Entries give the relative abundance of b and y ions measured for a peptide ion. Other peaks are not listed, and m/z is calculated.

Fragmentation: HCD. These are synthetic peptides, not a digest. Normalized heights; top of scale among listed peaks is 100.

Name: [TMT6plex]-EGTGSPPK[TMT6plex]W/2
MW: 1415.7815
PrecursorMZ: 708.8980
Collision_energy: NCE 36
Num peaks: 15
359.213 26 b1
378.734 3 y4^2
416.234 12 b2
501.285 1 y7^2
517.282 15 b3
562.355 10 y2
574.303 24 b4
606.853 22 b8^2
659.408 31 y3
661.335 61 b5
756.461 100 y4
843.493 10 y5
900.514 12 y6
1001.562 5 y7
1058.583 21 y8

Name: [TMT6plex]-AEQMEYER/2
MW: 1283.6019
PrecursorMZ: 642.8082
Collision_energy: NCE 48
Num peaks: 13
175.119 100 y1
301.207 30 b1
304.162 8 y2
430.250 55 b2
467.225 24 y3
558.308 87 b3
596.267 5 y4
689.349 32 b4
727.308 4 y5
818.392 25 b5
855.367 6 y6
981.455 2 b6
984.409 3 y7

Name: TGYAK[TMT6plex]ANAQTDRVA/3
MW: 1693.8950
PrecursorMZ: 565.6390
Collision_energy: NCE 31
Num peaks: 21
159.076 20 b2
322.140 34 b3
345.182 6 y6^2
345.224 19 y3
375.721 25 b5^2
393.177 7 b4
411.240 11 b6^2
460.251 34 y4
468.261 8 b7^2
503.780 13 b8^2
561.299 69 y5
651.870 65 y10^2
687.389 75 y11^2
689.358 88 y6
750.435 15 b5
760.395 100 y7
768.920 27 y12^2
797.431 17 y13^2
821.472 9 b6
874.438 60 y8
945.475 44 y9

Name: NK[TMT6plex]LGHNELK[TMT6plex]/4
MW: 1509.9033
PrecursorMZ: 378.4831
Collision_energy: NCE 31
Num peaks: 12
376.276 100 y1
390.240 5 b5^2
435.256 16 y5^2
447.261 9 b6^2
463.766 17 y6^2
466.294 5 y8^3
472.308 23 b2
489.360 27 y2
511.783 10 b7^2
520.309 13 y7^2
618.402 17 y3
732.445 31 y4

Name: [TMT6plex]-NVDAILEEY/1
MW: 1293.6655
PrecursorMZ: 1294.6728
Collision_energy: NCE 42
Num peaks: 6
344.213 30 b1
443.282 9 b2
558.308 100 b3
629.346 33 b4
742.430 7 b5
855.514 2 b6

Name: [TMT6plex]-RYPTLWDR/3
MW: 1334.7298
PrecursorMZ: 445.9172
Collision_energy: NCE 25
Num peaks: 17
175.119 48 y1
193.639 7 b1^2
275.171 8 b2^2
290.146 2 y2
295.158 2 y4^2
374.221 4 b4^2
386.271 2 b1
394.208 2 y6^2
430.763 6 b5^2
476.225 17 y3
523.803 8 b6^2
581.316 100 b7^2
589.309 19 y4
690.357 5 y5
787.410 9 y6
860.519 1 b5
950.473 2 y7

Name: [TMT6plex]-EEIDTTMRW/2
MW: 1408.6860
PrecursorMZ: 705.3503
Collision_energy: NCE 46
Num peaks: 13
205.097 18 y1
359.213 49 b1
361.198 6 y2
488.255 100 b2
492.239 6 y3
593.286 4 y4
601.339 30 b3
694.334 21 y5
716.366 96 b4
817.414 17 b5
918.462 5 b6
922.445 2 y7
1051.488 4 y8

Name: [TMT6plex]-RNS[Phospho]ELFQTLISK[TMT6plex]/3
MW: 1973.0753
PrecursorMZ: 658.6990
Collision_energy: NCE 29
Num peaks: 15
334.160 9 b3^2
376.276 46 y1
398.681 4 b4^2
455.223 27 b5^2
463.308 100 y2
528.758 40 b6^2
576.392 99 y3
592.787 65 b7^2
643.311 23 b8^2
689.476 41 y4
699.853 36 b9^2
756.395 27 b10^2
790.524 32 y5
918.582 18 y6
1065.651 10 y7

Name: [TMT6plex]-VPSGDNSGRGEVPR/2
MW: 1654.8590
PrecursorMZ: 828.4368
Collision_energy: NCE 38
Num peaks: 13
175.119 22 y1
272.172 16 y2
329.239 100 b1
371.240 22 y3
486.254 22 y9^2
557.304 11 y5
643.320 10 b11^2
664.321 47 y13^2
685.372 19 b5
741.381 14 b13^2
971.502 15 y9
1285.633 18 b11
1327.635 23 y13

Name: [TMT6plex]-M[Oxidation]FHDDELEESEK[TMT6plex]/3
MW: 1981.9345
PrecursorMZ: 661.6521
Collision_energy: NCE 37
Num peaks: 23
331.170 11 b3^2
376.276 40 y1
377.206 5 b1
388.684 23 b4^2
446.197 87 b5^2
505.318 25 y2
510.718 100 b6^2
524.274 8 b2
567.260 15 b7^2
592.350 62 y3
631.782 8 b8^2
661.333 14 b3
696.303 2 b9^2
721.393 50 y4
776.360 3 b4
850.436 42 y5
891.387 5 b5
963.520 11 y6
1020.429 7 b6
1092.562 3 y7
1133.513 1 b7
1207.589 2 y8
1322.616 2 y9

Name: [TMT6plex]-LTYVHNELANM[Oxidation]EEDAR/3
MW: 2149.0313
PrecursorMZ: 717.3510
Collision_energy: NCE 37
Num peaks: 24
175.119 17 y1
246.156 69 y2
343.254 12 b1
361.183 6 y3
422.250 41 b5^2
444.302 20 b2
479.271 47 b6^2
490.226 7 y4
543.793 53 b7^2
600.335 10 b8^2
607.365 65 b3
619.268 7 y5
635.853 6 b9^2
692.875 3 b10^2
706.434 100 b4
766.304 2 y6
843.493 10 b5
880.346 5 y7
951.384 7 y8
957.536 2 b6
1064.468 3 y9
1086.578 2 b7
1193.510 2 y10
1307.553 2 y11

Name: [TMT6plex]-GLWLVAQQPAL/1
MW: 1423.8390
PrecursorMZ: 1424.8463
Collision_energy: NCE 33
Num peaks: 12
203.139 2 y2
287.192 6 b1
300.192 7 y3
400.276 27 b2
428.250 1 y4
586.355 60 b3
699.439 100 b4
798.508 94 b5
869.545 59 b6
997.603 55 b7
1125.662 46 b8
1293.752 4 b10